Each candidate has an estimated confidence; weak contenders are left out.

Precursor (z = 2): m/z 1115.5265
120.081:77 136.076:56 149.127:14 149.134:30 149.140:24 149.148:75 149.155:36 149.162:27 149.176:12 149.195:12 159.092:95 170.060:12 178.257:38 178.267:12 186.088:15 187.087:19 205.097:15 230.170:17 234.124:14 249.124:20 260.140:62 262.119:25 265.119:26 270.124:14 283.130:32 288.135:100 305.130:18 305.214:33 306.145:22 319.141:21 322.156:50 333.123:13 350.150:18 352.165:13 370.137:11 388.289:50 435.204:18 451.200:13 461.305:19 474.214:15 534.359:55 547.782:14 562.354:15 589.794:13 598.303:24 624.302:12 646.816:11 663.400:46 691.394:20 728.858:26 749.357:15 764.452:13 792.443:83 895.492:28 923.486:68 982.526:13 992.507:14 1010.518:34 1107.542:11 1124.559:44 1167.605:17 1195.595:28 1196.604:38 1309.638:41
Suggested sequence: TK[TMTpro]EEMSNANFGFTWYT (near certain)
Mods: a TMTpro tag on K2
Elemental formula: C95[13C]7H145N21[15N]2O31S
Backbone bonds with an ion: 10 of 15
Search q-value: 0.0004
Protein's organism: Mus musculus
Stretches of unproven order: T1-K2, G11-W14, Y15-T16
Fragment assignments: 120.081 imm F, 136.076 imm Y, 159.092 imm W, 186.088 int NA, 205.097 int FG, 234.124 int NF-CO, 249.124 int FT, 260.140 int TW-CO, 262.119 int NF, 265.119 y2-H2O+, 270.124 int TW-H2O, 283.130 y2+, 288.135 int TW, 305.214 cleaved tag, 306.145 int GFT, 319.141 int NFG, 322.156 int WY-CO, 333.123 int MSN, 350.150 int WY, 352.165 int FGF, 435.204 int FTW, 451.200 y3-H2O+, 534.359 b2+, 562.354 int K[TMTpro]E, 589.794 b8-NH3++, 598.303 b8++, 646.816 b9-NH3++, 663.400 b3+, 691.394 int K[TMTpro]EE, 728.858 b10++, 764.452 a4+, 792.443 b4+, 895.492 a5+, 923.486 b5+, 982.526 a6+, 992.507 b6-H2O+, 1010.518 b6+, 1107.542 b7-NH3+, 1124.559 b7+, 1167.605 a8+, 1195.595 b8+, 1196.604 b8+ isotope, 1309.638 b9+

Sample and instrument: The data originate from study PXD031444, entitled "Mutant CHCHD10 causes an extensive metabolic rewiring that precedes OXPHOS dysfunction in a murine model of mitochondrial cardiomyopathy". Sample source (organism): Mus musculus. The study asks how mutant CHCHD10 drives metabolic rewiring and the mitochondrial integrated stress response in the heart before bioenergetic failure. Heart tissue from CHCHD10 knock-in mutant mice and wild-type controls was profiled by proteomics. Conditions of this sample: material: heart. Digestion protease: trypsin. Acquisition: HCD on Orbitrap Fusion Lumos.